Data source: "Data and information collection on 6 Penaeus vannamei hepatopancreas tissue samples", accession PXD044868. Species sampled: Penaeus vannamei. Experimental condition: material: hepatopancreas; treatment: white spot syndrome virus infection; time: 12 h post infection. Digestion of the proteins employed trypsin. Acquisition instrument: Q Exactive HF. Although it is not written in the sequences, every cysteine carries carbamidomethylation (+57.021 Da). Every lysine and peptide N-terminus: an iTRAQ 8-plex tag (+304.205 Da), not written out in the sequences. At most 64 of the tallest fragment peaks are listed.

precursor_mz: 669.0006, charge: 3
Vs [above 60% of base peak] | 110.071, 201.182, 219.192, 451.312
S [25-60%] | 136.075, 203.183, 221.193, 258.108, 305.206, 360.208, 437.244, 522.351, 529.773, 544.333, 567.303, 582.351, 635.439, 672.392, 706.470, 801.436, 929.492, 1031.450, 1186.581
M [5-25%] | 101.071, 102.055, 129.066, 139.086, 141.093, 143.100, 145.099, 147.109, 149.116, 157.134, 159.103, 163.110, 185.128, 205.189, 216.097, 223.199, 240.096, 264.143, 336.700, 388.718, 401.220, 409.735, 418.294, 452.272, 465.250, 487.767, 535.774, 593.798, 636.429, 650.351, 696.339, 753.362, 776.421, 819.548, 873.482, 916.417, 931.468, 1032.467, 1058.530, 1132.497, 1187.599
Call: FDEGYDTPGHMK [0.99]
Formula: C75[13C]14H133N21[15N]2O27S
Calculated monoisotopic mass: 2003.9872 Da
Cleavages seen: 11 of 11
Species: Penaeus vannamei
Order not fixed by the main ion series: none
Annotation:
y1 451.312
imm(H) 110.071
y2 582.351
b6 1031.450
imm(Y) 136.075
y5++ 437.244
tag ion 305.206
b2 567.303
y3++ 360.208
b4 753.362
y5 873.482
b1 452.272
y6++ 487.767
b7 1132.497
imm(E) 102.055
b3 696.339
y4++ 388.718
b5 916.417